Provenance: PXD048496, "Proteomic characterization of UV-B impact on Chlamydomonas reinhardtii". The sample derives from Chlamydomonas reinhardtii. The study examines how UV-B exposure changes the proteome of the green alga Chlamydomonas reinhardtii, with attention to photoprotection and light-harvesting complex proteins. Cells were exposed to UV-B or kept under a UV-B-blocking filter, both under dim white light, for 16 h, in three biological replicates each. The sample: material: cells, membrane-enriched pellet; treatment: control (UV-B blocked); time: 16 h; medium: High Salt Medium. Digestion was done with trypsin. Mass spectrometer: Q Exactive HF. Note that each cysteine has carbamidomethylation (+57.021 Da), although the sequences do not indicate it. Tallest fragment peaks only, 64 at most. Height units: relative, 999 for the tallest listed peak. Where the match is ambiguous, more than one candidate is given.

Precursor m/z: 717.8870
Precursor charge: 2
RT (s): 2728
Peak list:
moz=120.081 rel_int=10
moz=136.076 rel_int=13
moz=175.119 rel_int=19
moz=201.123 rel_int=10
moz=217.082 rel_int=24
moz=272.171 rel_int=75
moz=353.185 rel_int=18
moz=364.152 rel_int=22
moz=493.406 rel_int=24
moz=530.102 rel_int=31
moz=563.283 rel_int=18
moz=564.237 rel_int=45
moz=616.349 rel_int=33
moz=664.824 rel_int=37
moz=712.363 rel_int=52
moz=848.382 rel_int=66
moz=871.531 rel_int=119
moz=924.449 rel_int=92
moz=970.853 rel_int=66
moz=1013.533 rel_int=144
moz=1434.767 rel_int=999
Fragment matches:
175.119,y1
871.531,y8
564.237,b4
848.382,b7
1434.767,precursor
136.076,immonium Y
Best candidate: [Formyl]-TRYDGINLVTVR (less likely)